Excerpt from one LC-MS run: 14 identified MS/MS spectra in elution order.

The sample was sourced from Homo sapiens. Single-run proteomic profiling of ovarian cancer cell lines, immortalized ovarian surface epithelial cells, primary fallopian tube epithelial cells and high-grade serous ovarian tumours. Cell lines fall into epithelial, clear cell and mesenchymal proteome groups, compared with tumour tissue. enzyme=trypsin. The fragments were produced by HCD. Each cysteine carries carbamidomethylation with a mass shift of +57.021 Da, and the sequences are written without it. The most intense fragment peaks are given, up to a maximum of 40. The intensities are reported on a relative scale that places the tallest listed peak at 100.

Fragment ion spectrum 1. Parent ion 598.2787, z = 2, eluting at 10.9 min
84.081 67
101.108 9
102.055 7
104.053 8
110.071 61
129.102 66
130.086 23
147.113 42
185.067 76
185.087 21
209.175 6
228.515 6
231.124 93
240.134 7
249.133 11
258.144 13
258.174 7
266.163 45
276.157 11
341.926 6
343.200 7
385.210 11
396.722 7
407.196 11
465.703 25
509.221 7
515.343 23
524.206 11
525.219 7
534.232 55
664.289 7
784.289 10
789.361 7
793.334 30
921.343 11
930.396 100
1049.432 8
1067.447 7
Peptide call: KHHEQEMEK 99%
Modifications: none
Labelled peaks:
immonium K-NH3: 84.081
a1: 101.108
immonium E: 102.055
immonium M: 104.053
immonium H: 110.071
y1-H2O: 129.102
y1-NH3: 130.086
y1: 147.113
b2-NH3: 249.133
y2-H2O: 258.144
b2: 266.163
y2: 276.157
b3-H2O: 385.210
y3: 407.196
y7++: 465.703
int. HEQE: 524.206
b8++: 525.219
y8++: 534.232
y5: 664.289
b6: 789.361
y6: 793.334
y7: 930.396
b8: 1049.432
y8: 1067.447

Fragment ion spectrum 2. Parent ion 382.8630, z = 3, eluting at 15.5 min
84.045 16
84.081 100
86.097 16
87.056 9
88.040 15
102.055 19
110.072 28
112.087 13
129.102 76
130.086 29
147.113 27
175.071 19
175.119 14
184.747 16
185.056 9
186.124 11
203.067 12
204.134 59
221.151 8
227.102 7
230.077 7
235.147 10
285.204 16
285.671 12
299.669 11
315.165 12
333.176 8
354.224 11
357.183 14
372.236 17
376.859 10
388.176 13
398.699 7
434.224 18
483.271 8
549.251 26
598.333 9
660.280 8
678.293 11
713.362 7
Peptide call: RKSPEN(+0.98)TEGK 99%
Modifications: deamidation on N6
Labelled peaks:
immonium E-H2O: 84.045
immonium K-NH3: 84.081
immonium E: 102.055
immonium R-NH3: 112.087
y1-H2O: 129.102
y1-NH3: 130.086
y1: 147.113
y2-H2O: 186.124
y2: 204.134
int. PE: 227.102
b4++: 235.147
b2: 285.204
b5++: 299.669
y3-H2O: 315.165
y3: 333.176
b3-H2O: 354.224
b6++: 357.183
b3: 372.236
parent-H2O+++: 376.859
y7++: 388.176
b7-H2O++: 398.699
y4: 434.224
y5: 549.251
b5: 598.333
y6-H2O: 660.280
y6: 678.293
b6: 713.362

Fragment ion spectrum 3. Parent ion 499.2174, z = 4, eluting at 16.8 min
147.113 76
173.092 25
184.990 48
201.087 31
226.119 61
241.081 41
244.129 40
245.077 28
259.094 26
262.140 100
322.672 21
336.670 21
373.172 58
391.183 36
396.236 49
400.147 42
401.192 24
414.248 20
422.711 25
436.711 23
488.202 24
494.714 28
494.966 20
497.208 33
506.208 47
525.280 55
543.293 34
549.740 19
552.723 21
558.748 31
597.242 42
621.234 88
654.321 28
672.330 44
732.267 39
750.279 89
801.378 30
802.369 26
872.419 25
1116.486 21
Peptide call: RKEEEEAEDKEDDEDK 99%
Modifications: none
Labelled peaks:
y1: 147.113
int. EA-CO: 173.092
int. EA: 201.087
int. EE-H2O: 241.081
y2-H2O: 244.129
int. ED: 245.077
int. EE: 259.094
y2: 262.140
b5++: 336.670
y3-H2O: 373.172
y3: 391.183
b3-H2O: 396.236
b6++: 401.192
b3: 414.248
b7++: 436.711
y4-H2O: 488.202
parent-H2O++++: 494.714
parent-NH3++++: 494.966
y8++: 497.208
y4: 506.208
b4-H2O: 525.280
b4: 543.293
b9-H2O++: 549.740
y9-H2O++: 552.723
b9++: 558.748
y10++: 597.242
y5: 621.234
b5-H2O: 654.321
b5: 672.330
y6-H2O: 732.267
y6: 750.279
b6: 801.378
b7: 872.419
b9: 1116.486

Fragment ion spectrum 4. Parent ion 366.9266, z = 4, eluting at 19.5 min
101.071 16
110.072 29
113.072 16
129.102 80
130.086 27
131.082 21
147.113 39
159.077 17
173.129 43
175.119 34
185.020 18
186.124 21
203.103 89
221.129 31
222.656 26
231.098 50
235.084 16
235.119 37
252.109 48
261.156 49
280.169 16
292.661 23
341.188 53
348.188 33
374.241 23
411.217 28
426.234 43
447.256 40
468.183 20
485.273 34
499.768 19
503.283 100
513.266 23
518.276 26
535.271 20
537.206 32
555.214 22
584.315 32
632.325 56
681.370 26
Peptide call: NHTDSAGTPHVSGGK 99%
Modifications: none
Labelled peaks:
immonium H: 110.072
y1-H2O: 129.102
y1-NH3: 130.086
y3++: 131.082
y1: 147.113
y2-H2O: 186.124
b2-NH3: 235.084
b2: 252.109
y3: 261.156
y6++: 292.661
y7++: 341.188
y4: 348.188
y9-H2O++: 411.217
y5: 447.256
b4: 468.183
b5-H2O: 537.206
b5: 555.214
y6: 584.315
y7: 681.370

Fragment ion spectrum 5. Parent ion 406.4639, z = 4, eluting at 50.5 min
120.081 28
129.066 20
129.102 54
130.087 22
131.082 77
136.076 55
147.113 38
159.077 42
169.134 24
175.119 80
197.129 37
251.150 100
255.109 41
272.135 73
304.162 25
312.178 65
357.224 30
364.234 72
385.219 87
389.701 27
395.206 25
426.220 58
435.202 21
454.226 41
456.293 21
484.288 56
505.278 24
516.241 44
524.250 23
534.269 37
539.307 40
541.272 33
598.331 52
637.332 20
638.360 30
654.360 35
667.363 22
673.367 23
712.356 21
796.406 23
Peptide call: DRIVNTQEQLNHR 99%
Modifications: none
Labelled peaks:
y1: 175.119
b2-NH3: 255.109
b2: 272.135
y2: 312.178
a3: 357.224
b3: 385.219
y6-H2O++: 389.701
y3: 426.220
y7-NH3++: 454.226
a4: 456.293
b4: 484.288
y4: 539.307
b5: 598.331
y5: 667.363
y6: 796.406

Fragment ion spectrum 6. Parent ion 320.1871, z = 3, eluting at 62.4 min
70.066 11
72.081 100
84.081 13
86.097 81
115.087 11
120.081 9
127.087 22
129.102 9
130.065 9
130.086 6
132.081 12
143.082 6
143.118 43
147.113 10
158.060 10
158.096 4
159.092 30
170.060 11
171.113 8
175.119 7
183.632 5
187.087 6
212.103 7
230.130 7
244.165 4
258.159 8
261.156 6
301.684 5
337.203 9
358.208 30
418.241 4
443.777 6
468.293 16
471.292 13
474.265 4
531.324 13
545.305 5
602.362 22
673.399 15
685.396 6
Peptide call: VWAAIRDK 98%
Modifications: none
Labelled peaks:
immonium V: 72.081
immonium K-NH3: 84.081
immonium L/I: 86.097
int. AA-CO: 115.087
y1-H2O: 129.102
y1-NH3: 130.086
int. AA: 143.082
y1: 147.113
immonium W: 159.092
a2: 258.159
y5++: 301.684
y6++: 337.203
y3: 418.241
y4: 531.324
y5: 602.362
y6: 673.399

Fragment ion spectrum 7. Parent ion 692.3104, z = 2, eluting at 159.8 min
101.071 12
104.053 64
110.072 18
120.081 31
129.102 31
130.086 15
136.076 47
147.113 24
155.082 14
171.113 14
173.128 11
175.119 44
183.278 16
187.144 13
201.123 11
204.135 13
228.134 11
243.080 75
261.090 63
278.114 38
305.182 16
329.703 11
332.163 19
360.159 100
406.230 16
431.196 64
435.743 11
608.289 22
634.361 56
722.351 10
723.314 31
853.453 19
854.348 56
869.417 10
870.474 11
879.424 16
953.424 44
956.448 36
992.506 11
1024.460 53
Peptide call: (+42.01)-SMVAVMDSDTTGK 99%
Modifications: acetylation on the N-terminus
Labelled peaks:
immonium M: 104.053
y1-H2O: 129.102
y1-NH3: 130.086
y1: 147.113
int. VA: 171.113
y2: 204.135
b2-H2O: 243.080
b2: 261.090
y3: 305.182
a3: 332.163
b3: 360.159
y4: 406.230
b4: 431.196
y6: 608.289
y7: 723.314
y8: 854.348
y9: 953.424
y10: 1024.460

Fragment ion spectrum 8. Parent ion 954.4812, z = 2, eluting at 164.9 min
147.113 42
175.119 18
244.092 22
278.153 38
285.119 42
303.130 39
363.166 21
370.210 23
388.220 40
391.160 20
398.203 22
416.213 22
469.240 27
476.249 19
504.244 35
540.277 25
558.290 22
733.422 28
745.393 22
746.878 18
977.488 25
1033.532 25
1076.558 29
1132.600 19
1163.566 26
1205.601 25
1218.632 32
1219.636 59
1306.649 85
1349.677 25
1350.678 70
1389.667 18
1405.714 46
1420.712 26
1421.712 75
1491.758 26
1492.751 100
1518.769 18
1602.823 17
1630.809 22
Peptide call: SGTGIAAMSVMRPEQ(+0.98)IMK 90%
Modifications: deamidation on Q15
Labelled peaks:
y1: 147.113
y2: 278.153
b4-H2O: 285.119
b4: 303.130
b5-H2O: 398.203
b5: 416.213
b6-H2O: 469.240
b7-H2O: 540.277
b7: 558.290
y13++: 746.878
y8: 1033.532
y9: 1132.600
y10: 1219.636
y11: 1350.678
y12: 1421.712
y13: 1492.751
a16: 1602.823
b16: 1630.809

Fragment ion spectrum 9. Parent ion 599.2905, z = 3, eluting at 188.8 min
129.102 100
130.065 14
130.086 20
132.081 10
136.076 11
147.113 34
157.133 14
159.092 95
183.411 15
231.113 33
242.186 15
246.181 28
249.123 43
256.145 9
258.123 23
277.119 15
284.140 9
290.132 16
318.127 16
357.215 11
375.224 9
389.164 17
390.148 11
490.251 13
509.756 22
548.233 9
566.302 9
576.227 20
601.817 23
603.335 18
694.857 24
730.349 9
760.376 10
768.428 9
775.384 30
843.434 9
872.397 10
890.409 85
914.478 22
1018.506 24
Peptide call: EFMWALKN(+0.98)GDLDEVK 99%
Modifications: deamidation on N8
Labelled peaks:
y1-H2O: 129.102
y1-NH3: 130.086
y1: 147.113
immonium W: 159.092
int. LK: 242.186
y2: 246.181
a2: 249.123
int. WA: 258.123
b2: 277.119
int. MW-CO: 290.132
int. MW: 318.127
y3-H2O: 357.215
y3: 375.224
int. MWA: 389.164
b3-H2O: 390.148
y4: 490.251
y9++: 509.756
y10++: 566.302
b4-H2O: 576.227
y11++: 601.817
y5: 603.335
y12++: 694.857
y13++: 760.376
y7: 775.384
y8-H2O: 872.397
y8: 890.409
y9: 1018.506

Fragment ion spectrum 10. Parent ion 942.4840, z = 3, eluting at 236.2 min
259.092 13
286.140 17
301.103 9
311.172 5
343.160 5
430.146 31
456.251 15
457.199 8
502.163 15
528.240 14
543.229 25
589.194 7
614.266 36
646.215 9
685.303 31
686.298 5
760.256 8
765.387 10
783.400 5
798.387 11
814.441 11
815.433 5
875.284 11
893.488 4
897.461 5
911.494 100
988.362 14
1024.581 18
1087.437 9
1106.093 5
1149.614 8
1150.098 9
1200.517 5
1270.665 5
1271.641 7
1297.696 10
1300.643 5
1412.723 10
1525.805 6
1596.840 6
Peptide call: (+42.01)-KDGNASGTTLLEALDCILPPTRPTDK 90%
Modifications: acetylation on the N-terminus
Labelled peaks:
b2: 286.140
b3: 343.160
y8++: 456.251
b4: 457.199
b5: 528.240
y7: 814.441
y8-H2O: 893.488
y8: 911.494
y9: 1024.581
y20++: 1106.093
y21++: 1149.614
y24++: 1270.665
y11: 1297.696
b13: 1300.643
y12: 1412.723
y13: 1525.805
y14: 1596.840

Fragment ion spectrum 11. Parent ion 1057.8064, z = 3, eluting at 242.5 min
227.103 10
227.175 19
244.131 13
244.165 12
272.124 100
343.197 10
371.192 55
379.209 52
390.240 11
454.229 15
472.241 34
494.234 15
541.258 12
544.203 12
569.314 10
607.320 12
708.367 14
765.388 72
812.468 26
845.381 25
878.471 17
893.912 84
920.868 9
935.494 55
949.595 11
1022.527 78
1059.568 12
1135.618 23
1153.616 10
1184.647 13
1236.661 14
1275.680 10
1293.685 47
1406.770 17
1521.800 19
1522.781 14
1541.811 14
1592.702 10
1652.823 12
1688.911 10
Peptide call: (+43.01)-EVVTSEDGSDCPEAMDLGTLSGIGTLDGFR 99%
Modifications: carbamylation on the N-terminus
Labelled peaks:
int. PE: 227.103
a2: 244.131
b2: 272.124
a3: 343.197
b3: 371.192
y3: 379.209
b4-H2O: 454.229
b4: 472.241
y4: 494.234
b5-H2O: 541.258
int. PEAMD: 544.203
y5: 607.320
y6: 708.367
y7: 765.388
y8: 878.471
y9: 935.494
y10: 1022.527
y11: 1135.618
y12: 1236.661
y13-H2O: 1275.680
y13: 1293.685
y14: 1406.770
y15: 1521.800
y16: 1652.823

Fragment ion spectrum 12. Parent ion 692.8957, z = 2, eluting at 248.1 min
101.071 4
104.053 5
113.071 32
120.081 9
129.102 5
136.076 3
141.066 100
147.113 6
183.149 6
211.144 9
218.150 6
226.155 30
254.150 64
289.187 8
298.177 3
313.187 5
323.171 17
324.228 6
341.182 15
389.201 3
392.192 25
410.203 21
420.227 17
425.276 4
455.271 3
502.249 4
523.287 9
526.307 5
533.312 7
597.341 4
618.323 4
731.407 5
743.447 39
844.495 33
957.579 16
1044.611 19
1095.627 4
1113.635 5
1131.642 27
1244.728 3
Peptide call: (+43.01)-PLSSLTPLIMAAK 99%
Modifications: carbamylation on the N-terminus
Labelled peaks:
immonium M: 104.053
a1: 113.071
y1-H2O: 129.102
b1: 141.066
y1: 147.113
int. PL-CO: 183.149
int. PL: 211.144
y2: 218.150
a2: 226.155
b2: 254.150
y3: 289.187
a3: 313.187
b3-H2O: 323.171
int. PLI: 324.228
b3: 341.182
int. SSLT: 389.201
b4-H2O: 410.203
y4: 420.227
int. LTPL: 425.276
int. PLIM: 455.271
b5-H2O: 523.287
int. PLIMA: 526.307
y5: 533.312
int. PLIMAA: 597.341
y7: 743.447
y8: 844.495
y9: 957.579
y10: 1044.611
y11-H2O: 1113.635
y11: 1131.642
y12: 1244.728

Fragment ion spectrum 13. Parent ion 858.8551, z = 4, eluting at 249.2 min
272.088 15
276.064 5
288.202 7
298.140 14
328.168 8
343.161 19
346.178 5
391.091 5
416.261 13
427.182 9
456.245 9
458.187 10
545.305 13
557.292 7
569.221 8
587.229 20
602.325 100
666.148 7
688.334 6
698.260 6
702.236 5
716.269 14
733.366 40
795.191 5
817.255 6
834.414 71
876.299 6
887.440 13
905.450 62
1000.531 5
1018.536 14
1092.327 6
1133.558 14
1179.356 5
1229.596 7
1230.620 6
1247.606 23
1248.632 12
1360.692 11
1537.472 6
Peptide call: DSSPAEECDDCDSCVMTLLNDLATMGEQLR 99%
Modifications: only the fixed ones
Labelled peaks:
b3-H2O: 272.088
int. CD: 276.064
y2: 288.202
int. PAE: 298.140
int. MTL-H2O: 328.168
int. LND: 343.161
int. MTL: 346.178
int. CDD: 391.091
y3: 416.261
int. PAEE: 427.182
int. LLND: 456.245
b5: 458.187
y4: 545.305
b6-H2O: 569.221
b6: 587.229
y5: 602.325
b7-H2O: 698.260
int. PAEECD: 702.236
b7: 716.269
y6: 733.366
y7: 834.414
b8: 876.299
y8-H2O: 887.440
y8: 905.450
y9-H2O: 1000.531
y9: 1018.536
y10: 1133.558
y11-H2O: 1229.596
y11: 1247.606
y12: 1360.692

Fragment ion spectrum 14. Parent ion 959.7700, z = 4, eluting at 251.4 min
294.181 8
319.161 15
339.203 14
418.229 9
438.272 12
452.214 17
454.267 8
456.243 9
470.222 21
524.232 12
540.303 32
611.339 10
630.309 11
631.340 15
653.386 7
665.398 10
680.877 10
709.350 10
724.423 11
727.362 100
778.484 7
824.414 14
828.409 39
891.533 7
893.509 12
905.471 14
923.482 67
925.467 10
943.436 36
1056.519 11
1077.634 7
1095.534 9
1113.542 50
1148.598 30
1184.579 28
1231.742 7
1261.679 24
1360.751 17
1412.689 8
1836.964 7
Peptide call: GPSVEPGSIVPQIVLNIDLAPTILDIAGLDTPPDVDGK 90%
Modifications: none
Labelled peaks:
y3: 319.161
int. PQI: 339.203
y4: 418.229
int. IVPQ: 438.272
b5-H2O: 452.214
int. PGSIV: 454.267
int. LNID: 456.243
b5: 470.222
int. PPDVD: 524.232
int. PTILD: 540.303
y6: 630.309
int. PTILDI: 653.386
int. PQIVLN: 665.398
y7-H2O: 709.350
y7: 727.362
b9: 824.414
y8: 828.409
b10-H2O: 905.471
b10: 923.482
y9: 943.436
y10: 1056.519
y11-H2O: 1095.534
y11: 1113.542
b12: 1148.598
y12: 1184.579
b13: 1261.679
b14: 1360.751
y14: 1412.689
y18: 1836.964